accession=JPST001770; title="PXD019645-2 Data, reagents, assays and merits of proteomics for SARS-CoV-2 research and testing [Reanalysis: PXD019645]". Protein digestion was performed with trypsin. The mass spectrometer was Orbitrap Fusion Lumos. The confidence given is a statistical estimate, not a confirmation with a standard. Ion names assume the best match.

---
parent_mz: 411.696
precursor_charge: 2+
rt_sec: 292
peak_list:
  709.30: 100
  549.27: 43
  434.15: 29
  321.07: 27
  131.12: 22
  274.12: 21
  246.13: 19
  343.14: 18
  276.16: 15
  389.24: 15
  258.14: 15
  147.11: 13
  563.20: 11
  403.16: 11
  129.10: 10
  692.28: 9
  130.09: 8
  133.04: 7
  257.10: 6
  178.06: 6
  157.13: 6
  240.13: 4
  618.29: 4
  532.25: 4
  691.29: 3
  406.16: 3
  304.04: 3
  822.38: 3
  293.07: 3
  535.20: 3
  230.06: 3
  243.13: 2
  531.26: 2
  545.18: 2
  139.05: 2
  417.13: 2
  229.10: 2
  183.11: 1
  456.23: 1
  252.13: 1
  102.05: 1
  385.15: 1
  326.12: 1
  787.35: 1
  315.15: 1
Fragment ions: y1 = 147.11, y5 = 549.27, y6 = 709.30, b2 = 274.12, y1-H2O = 129.10, y1-NH3 = 130.09, y5-H2O = 531.26, y5-NH3 = 532.25, y6-H2O = 691.29, y6-NH3 = 692.28, a2 = 246.13, parent = 822.38, internal TPM[Oxidation]G = 403.16, immonium C(cam) = 133.04
Candidate peptides:
1. IC[Carbamidomethyl]TPM[Oxidation]GK (prob. 0.90)
PTMs: carbamidomethylation on C2 and oxidation on M5 | Elemental formula: C33H59N9O11S2 | Calculated mass: 821.3775 Da | Share of listed intensity explained: 55% | Backbone bonds with an ion: 3 of 6 | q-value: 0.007